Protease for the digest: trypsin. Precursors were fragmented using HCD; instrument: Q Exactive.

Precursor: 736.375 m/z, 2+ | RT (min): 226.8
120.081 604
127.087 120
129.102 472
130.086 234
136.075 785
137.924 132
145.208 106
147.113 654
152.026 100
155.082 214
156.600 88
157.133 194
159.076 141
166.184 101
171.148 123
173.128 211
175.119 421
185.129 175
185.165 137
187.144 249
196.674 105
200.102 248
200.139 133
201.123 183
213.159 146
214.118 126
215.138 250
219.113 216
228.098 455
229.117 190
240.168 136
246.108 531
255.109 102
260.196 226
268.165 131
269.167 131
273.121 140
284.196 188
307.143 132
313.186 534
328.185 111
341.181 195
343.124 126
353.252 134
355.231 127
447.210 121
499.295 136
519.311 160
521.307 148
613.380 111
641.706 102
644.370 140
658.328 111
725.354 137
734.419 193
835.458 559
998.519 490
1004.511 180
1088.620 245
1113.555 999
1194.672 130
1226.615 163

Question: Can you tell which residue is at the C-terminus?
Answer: Lysine [K].

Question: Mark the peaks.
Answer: 147.113 -> y(1) | 260.196 -> y(2) | 521.307 -> y(4) | 734.419 -> y(6) | 835.458 -> y(7) | 998.519 -> y(8) | 1113.555 -> y(9) | 246.108 -> b(3) | 129.102 -> y(1)-H2O | 130.086 -> y(1)-NH3 | 228.098 -> b(3)-H2O | 341.181 -> b(4)-H2O | 159.076 -> int. GT | 187.144 -> int. TL-CO | 201.123 -> int. LD-CO | 214.118 -> int. NV | 215.138 -> int. TL | 229.117 -> int. LD | 120.081 -> imm. F | 136.075 -> imm. Y

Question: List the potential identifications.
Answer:
- SGTLDYTNVNFLK [0.99]

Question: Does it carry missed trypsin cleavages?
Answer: It has none.